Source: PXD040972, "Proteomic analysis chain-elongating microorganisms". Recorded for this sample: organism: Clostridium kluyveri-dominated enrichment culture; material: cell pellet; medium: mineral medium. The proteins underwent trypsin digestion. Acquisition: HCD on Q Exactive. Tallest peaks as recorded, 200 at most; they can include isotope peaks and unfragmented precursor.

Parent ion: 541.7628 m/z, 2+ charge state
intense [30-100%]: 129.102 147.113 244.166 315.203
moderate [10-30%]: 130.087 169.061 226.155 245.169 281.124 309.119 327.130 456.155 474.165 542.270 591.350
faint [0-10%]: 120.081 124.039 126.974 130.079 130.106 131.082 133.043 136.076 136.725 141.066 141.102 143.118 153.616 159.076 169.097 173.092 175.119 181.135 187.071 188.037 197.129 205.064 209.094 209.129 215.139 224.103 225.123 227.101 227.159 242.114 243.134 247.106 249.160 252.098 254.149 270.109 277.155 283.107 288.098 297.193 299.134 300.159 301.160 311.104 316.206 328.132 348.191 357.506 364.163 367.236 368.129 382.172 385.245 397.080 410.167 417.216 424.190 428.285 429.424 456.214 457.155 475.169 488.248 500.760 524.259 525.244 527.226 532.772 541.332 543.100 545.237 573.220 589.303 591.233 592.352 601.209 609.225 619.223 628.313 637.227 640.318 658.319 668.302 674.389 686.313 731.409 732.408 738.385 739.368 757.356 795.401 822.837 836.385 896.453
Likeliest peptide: EGTGM(+15.99)YLAPK
Certainty: 99%
Could also be: none close
PTMs: oxidation on M5 | Chemical formula: C47H75N11O16S | Monoisotopic mass: 1081.5114 Da | Precursor mass error: -0.3 ppm | Matched intensity: 65% | Bonds covered: 8 of 9 | Measured neutral mass: 1081.511 Da | Stretches of unproven order: E1-G2
Fragment assignments: 129.102: y1-H2O, 130.087: y1-NH3, 130.106: y1-H2O 13C, 136.076: imm Y, 141.102: int AP-CO, 147.113: y1, 159.076: a2, 169.061: b2-H2O, 169.097: int AP, 187.071: b2, 205.064: int GM(+15.99), 226.155: y2-H2O, 227.159: y2-H2O 13C, 244.166: y2, 245.169: y2 13C, 249.160: int YL-CO, 270.109: b3-H2O, 277.155: int YL, 297.193: y3-H2O, 311.104: int M(+15.99)Y, 315.203: y3, 316.206: y3 13C, 327.130: b4-H2O, 328.132: b4-H2O 13C, 348.191: int YLA, 368.129: int GM(+15.99)Y, 424.190: int M(+15.99)YL, 428.285: y4, 474.165: b5-H2O, 475.169: b5-H2O 13C, 591.350: y5, 592.352: y5 13C, 637.227: b6-H2O, 674.389: y6-CH4SO, 731.409: y7-CH4SO, 732.408: y7-CH4SO 13C, 738.385: y6, 795.401: y7, 896.453: y8